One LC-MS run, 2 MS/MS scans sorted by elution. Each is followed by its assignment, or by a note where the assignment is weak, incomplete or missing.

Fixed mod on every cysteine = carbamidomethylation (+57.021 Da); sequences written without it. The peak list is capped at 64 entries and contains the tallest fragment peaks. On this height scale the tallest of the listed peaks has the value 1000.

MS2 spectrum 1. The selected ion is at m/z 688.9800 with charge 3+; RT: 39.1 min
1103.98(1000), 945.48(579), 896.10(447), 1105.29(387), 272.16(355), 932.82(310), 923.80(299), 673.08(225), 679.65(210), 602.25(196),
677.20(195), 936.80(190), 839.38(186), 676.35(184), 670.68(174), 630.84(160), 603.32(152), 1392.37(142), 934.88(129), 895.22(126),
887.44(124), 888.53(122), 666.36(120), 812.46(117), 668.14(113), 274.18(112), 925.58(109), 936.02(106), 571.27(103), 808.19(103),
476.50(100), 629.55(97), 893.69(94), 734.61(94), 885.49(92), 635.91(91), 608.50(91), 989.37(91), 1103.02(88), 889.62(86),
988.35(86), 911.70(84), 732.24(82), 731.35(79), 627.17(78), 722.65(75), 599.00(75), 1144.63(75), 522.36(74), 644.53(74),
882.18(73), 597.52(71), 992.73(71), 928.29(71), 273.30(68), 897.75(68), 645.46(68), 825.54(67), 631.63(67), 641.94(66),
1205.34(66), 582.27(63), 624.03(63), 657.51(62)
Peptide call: TVAWYDNEM(diox)SYASQLVR, probability 35%
Fragment ions: 272.16 [b3], 274.18 [y2], 602.25 [y5], 608.50 [y10²⁺], 673.08 [y6], 722.65 [y12²⁺], 732.24 [b12²⁺], 887.44 [b15-H2O²⁺], 896.10 [b15²⁺], 897.75 [y14²⁺], 932.82 [y15²⁺], 936.80 [b16-H2O²⁺], 945.48 [b16²⁺], 1392.37 [b11]

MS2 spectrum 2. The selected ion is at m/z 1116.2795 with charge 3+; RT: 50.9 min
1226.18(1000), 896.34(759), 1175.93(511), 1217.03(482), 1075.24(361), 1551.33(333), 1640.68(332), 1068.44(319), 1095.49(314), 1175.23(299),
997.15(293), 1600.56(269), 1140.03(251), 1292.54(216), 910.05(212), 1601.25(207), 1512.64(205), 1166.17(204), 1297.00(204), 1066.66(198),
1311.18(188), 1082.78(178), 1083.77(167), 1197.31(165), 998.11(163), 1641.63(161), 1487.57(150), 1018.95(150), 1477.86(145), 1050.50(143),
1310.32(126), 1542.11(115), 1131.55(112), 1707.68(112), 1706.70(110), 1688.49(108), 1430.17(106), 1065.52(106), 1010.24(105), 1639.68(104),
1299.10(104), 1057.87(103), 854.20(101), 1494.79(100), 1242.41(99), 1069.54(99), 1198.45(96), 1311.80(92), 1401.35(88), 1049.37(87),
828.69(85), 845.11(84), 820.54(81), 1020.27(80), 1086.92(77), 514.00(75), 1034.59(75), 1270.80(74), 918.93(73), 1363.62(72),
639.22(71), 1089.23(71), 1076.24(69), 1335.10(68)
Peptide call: KVGM(ox)TQFFTAN(deam)GELVPVTVIEATPNVVLQVK, probability 75%; alternatively KVGM(ox)TQ(deam)FFTANGELVPVTVIEATPNVVLQVK, probability 10%
Protein match: Large ribosomal subunit protein uL3 (rplC, A0A2T5IPA3) | Taxon: Trichococcus patagoniensis
Fragment ions for the first candidate: 820.54 [b15²⁺], 854.20 [y16²⁺], 896.34 [y8], 918.93 [b17²⁺], 1018.95 [b19²⁺], 1050.50 [y10-H2O], 1068.44 [y10], 1069.54 [y10+i], 1075.24 [b20²⁺], 1140.03 [b21²⁺], 1175.93 [b22²⁺], 1197.31 [y11], 1198.45 [y11+i], 1217.03 [b23-H2O²⁺], 1226.18 [b23²⁺], 1242.41 [b11], 1292.54 [y12-H2O], 1487.57 [b28²⁺], 1542.11 [b29-H2O²⁺], 1551.33 [b29²⁺], 1600.56 [b30²⁺ or y30-H2O²⁺], 1640.68 [b15], 1641.63 [b15+i], 1706.70 [y16], 1707.68 [y16+i]

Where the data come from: In terms of species, the sample is from Trichococcus patagoniensis. Experimental condition: strain: DSM 18806T; material: cells; treatment: growth at 30 °C; extract: French press lysate, in-gel tryptic digest; fraction: gel slice c. Enzymatic digestion was performed using trypsin. Precursors were fragmented using CID; instrument: LTQ Orbitrap. Fragment tolerance: 0.5 m/z.